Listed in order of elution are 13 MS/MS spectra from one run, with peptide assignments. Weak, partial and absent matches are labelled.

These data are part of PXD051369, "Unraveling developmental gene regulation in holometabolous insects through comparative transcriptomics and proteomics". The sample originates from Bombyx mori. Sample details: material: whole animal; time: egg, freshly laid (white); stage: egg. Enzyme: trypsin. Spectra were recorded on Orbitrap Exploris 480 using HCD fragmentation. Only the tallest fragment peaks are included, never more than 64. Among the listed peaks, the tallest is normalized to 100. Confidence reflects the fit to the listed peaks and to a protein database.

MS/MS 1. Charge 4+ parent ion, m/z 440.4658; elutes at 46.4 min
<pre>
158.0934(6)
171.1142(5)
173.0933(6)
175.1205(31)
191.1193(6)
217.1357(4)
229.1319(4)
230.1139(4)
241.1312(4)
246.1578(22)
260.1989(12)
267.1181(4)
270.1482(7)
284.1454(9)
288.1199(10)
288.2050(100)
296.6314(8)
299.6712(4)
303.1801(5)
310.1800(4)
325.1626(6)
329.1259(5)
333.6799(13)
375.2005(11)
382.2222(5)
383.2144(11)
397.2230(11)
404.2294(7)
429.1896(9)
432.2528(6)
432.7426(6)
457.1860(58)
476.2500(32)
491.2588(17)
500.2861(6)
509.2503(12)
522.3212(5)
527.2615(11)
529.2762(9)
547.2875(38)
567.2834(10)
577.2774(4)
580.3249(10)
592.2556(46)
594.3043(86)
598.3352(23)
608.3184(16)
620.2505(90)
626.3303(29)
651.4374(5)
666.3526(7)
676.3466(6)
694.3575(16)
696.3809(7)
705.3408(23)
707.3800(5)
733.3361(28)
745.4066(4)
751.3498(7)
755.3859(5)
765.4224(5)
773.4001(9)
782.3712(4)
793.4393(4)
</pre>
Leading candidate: RSWHVVMQDESTQR
Probability: 0.90
Other candidates: -
Intensity explained: 13% | Cleavages seen: 7 of 13
Annotation:
m/z 175.1205: y1
m/z 491.2588: y4
m/z 333.6799: b5++
m/z 383.2144: b6++
m/z 567.2834: b4
m/z 284.1454: b4++
m/z 666.3526: b5
m/z 404.2294: y3
m/z 158.0934: y1-NH3
m/z 325.1626: b5-NH3++
m/z 303.1801: y2
m/z 765.4224: b6

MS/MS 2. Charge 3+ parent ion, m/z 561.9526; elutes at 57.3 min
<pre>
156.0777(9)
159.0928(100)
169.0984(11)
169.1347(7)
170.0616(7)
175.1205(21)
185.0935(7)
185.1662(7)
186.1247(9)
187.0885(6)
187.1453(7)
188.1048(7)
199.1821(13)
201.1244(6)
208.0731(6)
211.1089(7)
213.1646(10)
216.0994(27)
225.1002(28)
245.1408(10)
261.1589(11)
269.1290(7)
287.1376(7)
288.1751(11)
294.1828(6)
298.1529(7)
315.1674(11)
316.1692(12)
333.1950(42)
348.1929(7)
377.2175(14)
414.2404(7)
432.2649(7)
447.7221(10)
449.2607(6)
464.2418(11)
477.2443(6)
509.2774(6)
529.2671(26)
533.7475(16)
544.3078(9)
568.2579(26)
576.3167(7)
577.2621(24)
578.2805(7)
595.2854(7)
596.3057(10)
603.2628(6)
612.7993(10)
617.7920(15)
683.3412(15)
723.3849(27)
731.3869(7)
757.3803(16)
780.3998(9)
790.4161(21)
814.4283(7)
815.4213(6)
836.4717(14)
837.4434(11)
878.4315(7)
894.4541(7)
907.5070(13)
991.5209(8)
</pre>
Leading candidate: K(+58.01)EVDINHGDSVVWK
Probability: 0.35
Other candidates: -
Annotation:
m/z 159.0928: imm W
m/z 333.1950: y2
m/z 568.2579: b10-H2O++
m/z 577.2621: b10++
m/z 790.4161: y7
m/z 533.7475: b9++
m/z 757.3803: b6
m/z 617.7920: b11-H2O++
m/z 316.1692: y2-NH3
m/z 464.2418: y8++
m/z 447.7221: b7++
m/z 432.2649: y3

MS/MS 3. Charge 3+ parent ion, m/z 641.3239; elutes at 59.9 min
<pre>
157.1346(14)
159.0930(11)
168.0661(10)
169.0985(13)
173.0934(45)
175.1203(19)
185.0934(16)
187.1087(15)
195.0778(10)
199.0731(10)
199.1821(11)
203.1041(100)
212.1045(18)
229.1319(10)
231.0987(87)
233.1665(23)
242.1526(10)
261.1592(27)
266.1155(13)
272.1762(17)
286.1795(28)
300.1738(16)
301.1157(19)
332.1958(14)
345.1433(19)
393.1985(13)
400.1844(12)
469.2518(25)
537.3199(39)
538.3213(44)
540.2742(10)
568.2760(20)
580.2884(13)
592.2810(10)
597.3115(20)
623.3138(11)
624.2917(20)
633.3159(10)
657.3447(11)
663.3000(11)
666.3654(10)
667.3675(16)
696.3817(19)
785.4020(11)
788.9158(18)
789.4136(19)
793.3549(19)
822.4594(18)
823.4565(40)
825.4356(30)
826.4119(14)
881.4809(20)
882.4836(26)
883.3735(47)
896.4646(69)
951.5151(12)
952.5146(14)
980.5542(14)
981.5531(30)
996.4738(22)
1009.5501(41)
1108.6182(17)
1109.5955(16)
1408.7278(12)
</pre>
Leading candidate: TENPAN(+0.98)GQVIAEVQHANK selected as M+1
Probability: 0.85
Other candidates: -
Intensity explained: 41% | Cleavages seen: 12 of 17 | Protein's organism: Bombyx mori
Annotation:
m/z 203.1041: a2
m/z 231.0987: b2
m/z 896.4646: y8
m/z 1009.5501: y9
m/z 825.4356: y7
m/z 261.1592: y2
m/z 469.2518: y4
m/z 568.2760: internal-PAN(+0.98)GQV
m/z 597.3115: y5
m/z 789.4136: y15++ M+1
m/z 696.3817: y6
m/z 301.1157: internal-N(+0.98)GQ
m/z 345.1433: b3
m/z 788.9158: y15++
m/z 1108.6182: y10
m/z 332.1958: y3
m/z 580.2884: y5-NH3
m/z 400.1844: internal-N(+0.98)GQV
m/z 1408.7278: y13

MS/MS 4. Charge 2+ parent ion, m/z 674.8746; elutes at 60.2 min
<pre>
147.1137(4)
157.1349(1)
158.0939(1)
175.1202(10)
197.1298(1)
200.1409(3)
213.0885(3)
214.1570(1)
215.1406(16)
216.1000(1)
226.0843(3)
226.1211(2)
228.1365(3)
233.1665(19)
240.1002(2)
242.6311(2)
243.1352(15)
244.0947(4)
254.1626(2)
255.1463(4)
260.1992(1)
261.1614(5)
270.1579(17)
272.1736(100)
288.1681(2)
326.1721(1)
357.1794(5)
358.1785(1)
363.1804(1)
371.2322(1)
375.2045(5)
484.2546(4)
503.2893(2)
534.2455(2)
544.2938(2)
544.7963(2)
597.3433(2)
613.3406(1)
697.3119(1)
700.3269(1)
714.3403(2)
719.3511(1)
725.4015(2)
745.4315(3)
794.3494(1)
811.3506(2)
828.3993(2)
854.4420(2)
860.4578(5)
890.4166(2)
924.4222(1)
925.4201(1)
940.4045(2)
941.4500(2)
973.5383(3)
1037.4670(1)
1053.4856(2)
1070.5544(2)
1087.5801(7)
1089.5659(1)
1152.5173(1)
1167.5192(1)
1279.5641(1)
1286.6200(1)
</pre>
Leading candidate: FINLDNKDQIK selected as M+1
Probability: 0.99
Other candidates: -
Intensity explained: 22% | Cleavages seen: 7 of 10
Annotation:
m/z 233.1665: a2
m/z 1087.5801: y9
m/z 261.1614: b2
m/z 375.2045: b3
m/z 860.4578: y7
m/z 357.1794: internal-DQI
m/z 147.1137: y1
m/z 973.5383: y8
m/z 745.4315: y6
m/z 1070.5544: y9-NH3
m/z 503.2893: y4
m/z 544.7963: y9++ M+1
m/z 544.2938: y9++
m/z 358.1785: b3-NH3
m/z 700.3269: b6-NH3
m/z 260.1992: y2
m/z 371.2322: y3-NH3

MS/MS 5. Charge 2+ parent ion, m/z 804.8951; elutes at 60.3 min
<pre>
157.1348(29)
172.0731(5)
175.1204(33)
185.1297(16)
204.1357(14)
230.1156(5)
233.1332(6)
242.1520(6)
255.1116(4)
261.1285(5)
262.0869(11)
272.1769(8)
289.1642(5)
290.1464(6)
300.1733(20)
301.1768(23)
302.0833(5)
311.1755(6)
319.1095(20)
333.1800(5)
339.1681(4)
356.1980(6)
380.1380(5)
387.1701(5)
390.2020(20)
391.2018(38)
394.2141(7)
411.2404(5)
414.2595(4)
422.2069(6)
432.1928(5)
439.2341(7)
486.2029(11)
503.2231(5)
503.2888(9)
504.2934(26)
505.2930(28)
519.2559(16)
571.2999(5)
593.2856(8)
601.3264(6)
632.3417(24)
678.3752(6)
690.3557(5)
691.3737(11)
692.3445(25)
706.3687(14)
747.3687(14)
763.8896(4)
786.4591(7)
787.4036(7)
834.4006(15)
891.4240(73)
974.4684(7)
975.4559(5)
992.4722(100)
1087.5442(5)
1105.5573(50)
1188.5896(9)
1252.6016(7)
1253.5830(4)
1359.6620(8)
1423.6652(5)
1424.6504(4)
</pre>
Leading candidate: ALGNM(+15.99)LTGSDIQTDR selected as M+1
Probability: 0.99
Other candidates: -
Intensity explained: 58% | Cleavages seen: 12 of 14 | Protein's organism: Bombyx mori
Annotation:
m/z 992.4722: y9
m/z 891.4240: y8
m/z 1105.5573: y10
m/z 175.1204: y1
m/z 157.1348: a2
m/z 632.3417: y5
m/z 319.1095: internal-GNM(+15.99)
m/z 185.1297: b2
m/z 519.2559: y4
m/z 834.4006: y7
m/z 747.3687: y6
m/z 486.2029: b5-NH3
m/z 262.0869: internal-NM(+15.99)
m/z 1188.5896: y11-CH4SO
m/z 1359.6620: y13-CH4SO
m/z 1252.6016: y11
m/z 974.4684: y9-H2O
m/z 439.2341: b5-CH4SO
m/z 233.1332: internal-M(+15.99)L-CO
m/z 356.1980: b4
m/z 290.1464: y2
m/z 242.1520: b3
m/z 432.1928: internal-LGNM(+15.99)
m/z 172.0731: internal-GN
m/z 261.1285: internal-M(+15.99)L
m/z 1423.6652: y13
m/z 230.1156: internal-QT
m/z 1087.5442: y10-H2O
m/z 339.1681: b4-NH3

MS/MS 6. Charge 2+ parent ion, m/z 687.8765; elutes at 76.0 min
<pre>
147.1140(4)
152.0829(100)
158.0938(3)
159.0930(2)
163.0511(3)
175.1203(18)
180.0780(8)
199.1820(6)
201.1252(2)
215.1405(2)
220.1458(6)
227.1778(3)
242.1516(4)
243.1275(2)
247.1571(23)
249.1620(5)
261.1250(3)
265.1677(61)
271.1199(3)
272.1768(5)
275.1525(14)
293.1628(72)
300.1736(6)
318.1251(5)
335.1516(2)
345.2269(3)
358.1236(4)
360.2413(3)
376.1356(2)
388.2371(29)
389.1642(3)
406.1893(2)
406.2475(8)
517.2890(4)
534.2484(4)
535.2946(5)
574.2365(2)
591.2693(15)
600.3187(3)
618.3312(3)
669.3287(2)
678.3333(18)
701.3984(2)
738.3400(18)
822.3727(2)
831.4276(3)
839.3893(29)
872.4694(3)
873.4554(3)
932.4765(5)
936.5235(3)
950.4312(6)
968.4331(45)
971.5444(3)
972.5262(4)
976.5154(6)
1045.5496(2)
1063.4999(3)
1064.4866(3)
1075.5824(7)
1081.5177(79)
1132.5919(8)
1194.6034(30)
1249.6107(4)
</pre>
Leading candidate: IQSLTGEVEEIR selected as M+1
Probability: 0.30
Other candidates: -
Annotation:
m/z 175.1203: y1
m/z 1132.5919: y10
m/z 932.4765: y8
m/z 242.1516: b2
m/z 158.0938: y1-NH3
m/z 831.4276: y7

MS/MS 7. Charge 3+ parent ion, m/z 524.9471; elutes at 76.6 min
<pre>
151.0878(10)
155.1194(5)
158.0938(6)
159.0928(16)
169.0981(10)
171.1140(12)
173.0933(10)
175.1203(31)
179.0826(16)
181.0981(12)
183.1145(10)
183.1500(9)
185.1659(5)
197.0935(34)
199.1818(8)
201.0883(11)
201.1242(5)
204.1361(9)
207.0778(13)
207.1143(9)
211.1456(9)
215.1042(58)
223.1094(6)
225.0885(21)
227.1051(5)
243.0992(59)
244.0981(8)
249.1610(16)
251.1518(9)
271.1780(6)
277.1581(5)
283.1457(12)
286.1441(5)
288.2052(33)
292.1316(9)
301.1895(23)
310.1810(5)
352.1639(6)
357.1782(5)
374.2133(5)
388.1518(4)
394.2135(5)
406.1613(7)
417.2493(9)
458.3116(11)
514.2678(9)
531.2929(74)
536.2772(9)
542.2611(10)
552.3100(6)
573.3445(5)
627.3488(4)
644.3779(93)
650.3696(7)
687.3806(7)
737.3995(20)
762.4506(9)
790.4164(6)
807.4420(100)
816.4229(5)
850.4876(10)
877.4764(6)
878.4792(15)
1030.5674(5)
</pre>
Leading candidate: YQLHTLENDGLLR selected as M+1
Probability: 0.90
Other candidates: -
Intensity explained: 12% | Cleavages seen: 8 of 12 | Protein's organism: Bombyx mori
Annotation:
m/z 288.2052: y2
m/z 175.1203: y1
m/z 458.3116: y4
m/z 292.1316: b2
m/z 687.3806: y6
m/z 271.1780: y2-NH3
m/z 158.0938: y1-NH3
m/z 1030.5674: y9
m/z 573.3445: y5
m/z 816.4229: y7

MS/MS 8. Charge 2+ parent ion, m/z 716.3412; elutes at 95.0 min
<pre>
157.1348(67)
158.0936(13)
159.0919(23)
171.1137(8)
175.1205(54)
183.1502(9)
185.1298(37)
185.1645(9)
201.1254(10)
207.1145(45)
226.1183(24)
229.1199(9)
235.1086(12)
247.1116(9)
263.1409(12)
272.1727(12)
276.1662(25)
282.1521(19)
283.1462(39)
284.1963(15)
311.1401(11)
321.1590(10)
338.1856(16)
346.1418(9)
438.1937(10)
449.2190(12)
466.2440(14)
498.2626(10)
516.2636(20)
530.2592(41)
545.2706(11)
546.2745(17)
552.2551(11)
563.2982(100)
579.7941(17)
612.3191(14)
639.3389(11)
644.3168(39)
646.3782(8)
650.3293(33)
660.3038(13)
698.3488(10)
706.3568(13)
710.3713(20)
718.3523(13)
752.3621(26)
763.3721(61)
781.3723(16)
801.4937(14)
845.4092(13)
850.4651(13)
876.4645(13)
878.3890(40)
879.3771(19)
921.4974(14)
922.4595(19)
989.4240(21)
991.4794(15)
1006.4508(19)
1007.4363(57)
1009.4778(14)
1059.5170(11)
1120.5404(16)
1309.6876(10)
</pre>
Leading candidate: YFEDIGPFADTR selected as M+1
Probability: 0.99
Other candidates: -
Intensity explained: 20% | Cleavages seen: 7 of 11
Annotation:
m/z 763.3721: y7
m/z 175.1205: y1
m/z 283.1462: a2
m/z 276.1662: y2
m/z 1120.5404: y10
m/z 991.4794: y9
m/z 876.4645: y8
m/z 158.0936: y1-NH3
m/z 706.3568: y6
m/z 552.2551: y10-NH3++
m/z 311.1401: b2

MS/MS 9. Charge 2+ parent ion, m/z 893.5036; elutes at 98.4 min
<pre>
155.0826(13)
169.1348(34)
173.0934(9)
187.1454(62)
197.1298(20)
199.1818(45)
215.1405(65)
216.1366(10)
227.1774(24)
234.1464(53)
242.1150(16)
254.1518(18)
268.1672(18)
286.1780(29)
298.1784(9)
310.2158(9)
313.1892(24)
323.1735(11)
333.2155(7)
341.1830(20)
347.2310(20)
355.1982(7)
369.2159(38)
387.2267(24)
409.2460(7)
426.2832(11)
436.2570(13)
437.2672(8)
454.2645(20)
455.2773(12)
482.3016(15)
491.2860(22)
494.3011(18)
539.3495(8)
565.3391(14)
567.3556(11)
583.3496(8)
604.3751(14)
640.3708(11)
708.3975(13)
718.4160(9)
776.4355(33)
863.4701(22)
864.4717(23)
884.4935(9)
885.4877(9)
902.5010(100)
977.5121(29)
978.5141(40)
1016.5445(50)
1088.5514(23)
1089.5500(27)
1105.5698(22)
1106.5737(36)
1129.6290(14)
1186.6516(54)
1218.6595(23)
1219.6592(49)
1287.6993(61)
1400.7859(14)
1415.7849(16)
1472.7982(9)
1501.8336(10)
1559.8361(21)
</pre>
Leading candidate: ILSGPVLQNSPNAFLSK selected as M+1
Probability: 0.75
Other candidates: ILSGPVLQ(+0.98)NSPNAFLSK (0.25)
A deamidated peptide is hard to tell from a heavier isotope of the unmodified one.
Annotation (top candidate):
m/z 234.1464: y2
m/z 1219.6592: y11 M+1
m/z 199.1818: a2
m/z 978.5141: y9 M+1
m/z 1106.5737: y10 M+1
m/z 776.4355: y7
m/z 977.5121: y9
m/z 1089.5500: y10-NH3 M+1
m/z 227.1774: b2
m/z 864.4717: y8 M+1
m/z 1088.5514: y10-NH3
m/z 1218.6595: y11
m/z 1105.5698: y10
m/z 863.4701: y8
m/z 341.1830: internal-SGPV
m/z 347.2310: y3
m/z 254.1518: internal-GPV
m/z 494.3011: y4
m/z 242.1150: internal-SGP
m/z 565.3391: y5
m/z 567.3556: b6
m/z 216.1366: y2-H2O
m/z 310.2158: internal-PVL
m/z 884.4935: p-NH3++
m/z 355.1982: internal-LSGP

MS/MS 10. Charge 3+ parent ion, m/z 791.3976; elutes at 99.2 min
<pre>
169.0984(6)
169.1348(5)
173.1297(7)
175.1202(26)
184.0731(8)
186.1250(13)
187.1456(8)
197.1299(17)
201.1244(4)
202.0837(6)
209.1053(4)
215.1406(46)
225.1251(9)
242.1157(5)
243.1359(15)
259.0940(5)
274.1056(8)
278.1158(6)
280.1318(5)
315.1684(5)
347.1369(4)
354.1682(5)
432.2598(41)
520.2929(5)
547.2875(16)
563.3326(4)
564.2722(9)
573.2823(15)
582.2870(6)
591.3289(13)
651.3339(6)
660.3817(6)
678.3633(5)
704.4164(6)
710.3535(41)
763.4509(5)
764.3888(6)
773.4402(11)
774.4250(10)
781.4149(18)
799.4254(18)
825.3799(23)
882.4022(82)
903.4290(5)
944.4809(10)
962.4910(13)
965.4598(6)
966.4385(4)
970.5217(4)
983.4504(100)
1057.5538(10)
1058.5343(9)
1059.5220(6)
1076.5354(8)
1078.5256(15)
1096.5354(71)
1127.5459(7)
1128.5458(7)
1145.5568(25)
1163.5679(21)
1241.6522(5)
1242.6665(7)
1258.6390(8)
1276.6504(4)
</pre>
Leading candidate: ELEEK(+57.02)LYNSILTGDYDSAVR
Probability: 0.70
Other candidates: -
Annotation:
m/z 983.4504: y9
m/z 882.4022: y8
m/z 1096.5354: y10
m/z 215.1406: a2
m/z 710.3535: y6
m/z 432.2598: y4
m/z 175.1202: y1
m/z 1145.5568: b9-H2O
m/z 825.3799: y7
m/z 1163.5679: b9
m/z 781.4149: b6-H2O
m/z 799.4254: b6
m/z 547.2875: y5
m/z 243.1359: b2
m/z 573.2823: b9-H2O++
m/z 1078.5256: y10-H2O
m/z 962.4910: b7
m/z 944.4809: b7-H2O
m/z 225.1251: b2-H2O
m/z 274.1056: internal-TGD
m/z 1258.6390: b10-H2O
m/z 1076.5354: b8
m/z 184.0731: internal-NS-H2O
m/z 173.1297: internal-SI-CO
m/z 202.0837: internal-NS
m/z 278.1158: internal-YN
m/z 582.2870: b9++
m/z 354.1682: b3-H2O
m/z 259.0940: internal-EE
m/z 315.1684: internal-EK(+57.02)
m/z 201.1244: internal-SI
m/z 1276.6504: b10

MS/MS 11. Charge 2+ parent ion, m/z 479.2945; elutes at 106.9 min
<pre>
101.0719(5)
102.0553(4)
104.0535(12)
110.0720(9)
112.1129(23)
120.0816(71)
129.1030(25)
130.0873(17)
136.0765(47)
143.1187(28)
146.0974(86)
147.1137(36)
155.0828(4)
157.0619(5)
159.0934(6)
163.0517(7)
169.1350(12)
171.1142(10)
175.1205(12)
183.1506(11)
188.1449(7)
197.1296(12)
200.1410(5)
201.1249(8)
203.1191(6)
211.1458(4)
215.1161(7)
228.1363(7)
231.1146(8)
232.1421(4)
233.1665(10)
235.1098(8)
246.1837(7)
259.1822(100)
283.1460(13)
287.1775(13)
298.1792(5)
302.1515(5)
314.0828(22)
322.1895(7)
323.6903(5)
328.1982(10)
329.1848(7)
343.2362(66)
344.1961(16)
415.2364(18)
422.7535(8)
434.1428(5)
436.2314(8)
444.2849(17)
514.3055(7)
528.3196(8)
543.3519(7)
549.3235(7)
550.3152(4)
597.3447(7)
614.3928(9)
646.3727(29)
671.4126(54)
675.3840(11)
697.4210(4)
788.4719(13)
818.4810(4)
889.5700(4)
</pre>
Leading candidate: (+26.02)-LFGAVTPVK
Probability: 0.90
Other candidates: -
Intensity explained: 58% | Cleavages seen: 8 of 8
Annotation:
m/z 259.1822: a2
m/z 120.0816: imm F
m/z 343.2362: y3
m/z 671.4126: y7
m/z 147.1137: y1
m/z 143.1187: internal-AV-CO
m/z 129.1030: y1-H2O
m/z 112.1129: a1
m/z 415.2364: b4
m/z 130.0873: y1-NH3
m/z 444.2849: y4
m/z 344.1961: b3
m/z 287.1775: b2
m/z 169.1350: internal-PV-CO
m/z 197.1296: internal-PV
m/z 171.1142: internal-AV
m/z 614.3928: y6
m/z 201.1249: internal-VT
m/z 329.1848: internal-GAVT
m/z 597.3447: b6-H2O
m/z 228.1363: internal-GAV
m/z 246.1837: y2
m/z 543.3519: y5
m/z 514.3055: b5
m/z 298.1792: internal-VTP
m/z 818.4810: y8

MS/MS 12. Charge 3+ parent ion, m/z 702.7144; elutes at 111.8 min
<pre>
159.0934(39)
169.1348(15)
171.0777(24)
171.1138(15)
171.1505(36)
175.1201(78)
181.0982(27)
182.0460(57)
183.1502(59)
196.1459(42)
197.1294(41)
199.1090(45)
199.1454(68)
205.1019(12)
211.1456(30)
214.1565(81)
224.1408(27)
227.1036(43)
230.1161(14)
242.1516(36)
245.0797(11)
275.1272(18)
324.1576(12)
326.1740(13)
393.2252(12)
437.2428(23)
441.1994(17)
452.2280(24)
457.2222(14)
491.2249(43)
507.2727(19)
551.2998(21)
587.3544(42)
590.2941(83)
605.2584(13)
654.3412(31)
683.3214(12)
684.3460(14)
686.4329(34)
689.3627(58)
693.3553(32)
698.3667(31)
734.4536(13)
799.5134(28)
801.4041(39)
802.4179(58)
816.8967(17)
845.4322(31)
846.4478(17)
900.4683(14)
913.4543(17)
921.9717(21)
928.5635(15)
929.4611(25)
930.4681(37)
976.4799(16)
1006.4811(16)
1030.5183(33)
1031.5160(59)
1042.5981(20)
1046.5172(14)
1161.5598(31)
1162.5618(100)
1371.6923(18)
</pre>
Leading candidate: VVVPEPLPEVDELVVSNDR selected as M+1
Probability: 0.90
Other candidates: -
Intensity explained: 24% | Cleavages seen: 7 of 18 | Protein's organism: Bombyx mori
Annotation:
m/z 590.2941: y5
m/z 175.1201: y1
m/z 199.1454: b2
m/z 689.3627: y6
m/z 491.2249: y4
m/z 171.1505: a2
m/z 437.2428: internal-PEPL
m/z 1371.6923: y12
m/z 441.1994: internal-PEVD
m/z 1046.5172: y9
m/z 326.1740: internal-VPE
m/z 734.4536: b7
m/z 324.1576: internal-PEP

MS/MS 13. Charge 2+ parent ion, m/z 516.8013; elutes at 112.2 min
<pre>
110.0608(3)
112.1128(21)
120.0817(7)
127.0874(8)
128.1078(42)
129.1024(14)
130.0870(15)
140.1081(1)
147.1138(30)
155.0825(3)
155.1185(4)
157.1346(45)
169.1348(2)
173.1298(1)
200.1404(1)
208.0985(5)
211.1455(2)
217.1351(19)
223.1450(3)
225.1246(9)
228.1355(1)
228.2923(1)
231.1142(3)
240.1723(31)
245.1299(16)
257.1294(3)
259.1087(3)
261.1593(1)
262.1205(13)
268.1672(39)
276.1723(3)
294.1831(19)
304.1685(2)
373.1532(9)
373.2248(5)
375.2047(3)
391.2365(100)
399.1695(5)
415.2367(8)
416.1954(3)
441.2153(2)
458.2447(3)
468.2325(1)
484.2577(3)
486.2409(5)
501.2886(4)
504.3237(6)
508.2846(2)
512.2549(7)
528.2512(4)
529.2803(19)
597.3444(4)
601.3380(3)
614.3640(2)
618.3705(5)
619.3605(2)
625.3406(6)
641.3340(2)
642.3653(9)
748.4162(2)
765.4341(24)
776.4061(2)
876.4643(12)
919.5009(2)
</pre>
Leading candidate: (+26.02)-LQFNIPFK
Probability: 0.90
Other candidates: -
Intensity explained: 70% | Cleavages seen: 7 of 7
Annotation:
m/z 391.2365: y3
m/z 268.1672: b2
m/z 240.1723: a2
m/z 147.1138: y1
m/z 765.4341: y6
m/z 112.1128: a1
m/z 217.1351: internal-PF-CO
m/z 529.2803: b4
m/z 294.1831: y2
m/z 245.1299: internal-PF
m/z 130.0870: y1-NH3
m/z 129.1024: y1-H2O
m/z 262.1205: internal-FN
m/z 876.4643: y7-NH3
m/z 642.3653: b5
m/z 415.2367: b3
m/z 120.0817: imm F
m/z 512.2549: b4-NH3
m/z 504.3237: y4
m/z 625.3406: b5-NH3
m/z 618.3705: y5
m/z 373.2248: y3-H2O
m/z 501.2886: a4
m/z 276.1723: y2-H2O
m/z 601.3380: y5-NH3
m/z 375.2047: internal-FNI
m/z 508.2846: p-NH3++
m/z 211.1455: internal-IP
m/z 140.1081: b1
m/z 228.1355: internal-NI
m/z 200.1404: internal-NI-CO